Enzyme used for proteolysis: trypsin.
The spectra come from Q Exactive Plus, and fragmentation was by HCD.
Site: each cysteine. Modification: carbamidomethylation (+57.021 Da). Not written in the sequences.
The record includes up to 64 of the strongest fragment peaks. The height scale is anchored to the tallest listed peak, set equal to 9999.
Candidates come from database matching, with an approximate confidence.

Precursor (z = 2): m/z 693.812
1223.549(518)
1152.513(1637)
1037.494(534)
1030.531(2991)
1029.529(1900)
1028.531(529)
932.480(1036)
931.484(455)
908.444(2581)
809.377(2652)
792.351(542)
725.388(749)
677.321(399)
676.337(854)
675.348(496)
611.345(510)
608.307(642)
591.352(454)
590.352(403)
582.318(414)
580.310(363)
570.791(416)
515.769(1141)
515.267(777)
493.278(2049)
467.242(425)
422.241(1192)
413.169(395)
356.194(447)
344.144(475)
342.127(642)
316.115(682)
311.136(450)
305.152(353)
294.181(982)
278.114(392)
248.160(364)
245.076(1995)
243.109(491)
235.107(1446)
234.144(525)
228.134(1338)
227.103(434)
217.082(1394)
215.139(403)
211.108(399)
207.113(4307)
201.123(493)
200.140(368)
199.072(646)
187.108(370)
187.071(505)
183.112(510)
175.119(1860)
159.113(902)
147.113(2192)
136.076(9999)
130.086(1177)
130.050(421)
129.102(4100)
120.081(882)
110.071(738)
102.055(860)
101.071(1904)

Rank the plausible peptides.
YAN(+0.98)EVNSDAGAFK
Estimated confidence: almost certain

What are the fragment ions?
mz,ion
136.076,Y immonium
207.113,a2
129.102,y1-H2O
809.377,y8
908.444,y9
147.113,y1
493.278,y5
245.076,N(+0.98)E internal
1152.513,y11
235.107,b2
217.082,N(+0.98)E-CO internal
422.241,y4
130.086,y1-NH3
294.181,y2
120.081,F immonium
102.055,E immonium
316.115,AN(+0.98)E internal
608.307,y6
792.351,y8-NH3
1037.494,y10
1223.549,y12
187.071,AN(+0.98) internal
344.144,N(+0.98)EV internal
677.321,y7-H2O

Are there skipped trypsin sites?
Count: 0.

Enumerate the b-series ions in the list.
b2.